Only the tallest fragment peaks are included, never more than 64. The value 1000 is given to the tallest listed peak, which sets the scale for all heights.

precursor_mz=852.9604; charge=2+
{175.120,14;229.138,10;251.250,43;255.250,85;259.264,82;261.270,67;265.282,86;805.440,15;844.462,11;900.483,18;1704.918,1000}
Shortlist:
#1 (tmtpro)-GESQVPATQTVQR: low
Fragment matches: {"175.120": "y1", "805.440": "b5", "844.462": "precursor-NH3^2", "900.483": "y8", "1704.918": "precursor"}

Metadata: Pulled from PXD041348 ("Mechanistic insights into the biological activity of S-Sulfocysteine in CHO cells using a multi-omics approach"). Species: Cricetulus griseus. Protease used: trypsin. The spectra were recorded on timsTOF Pro.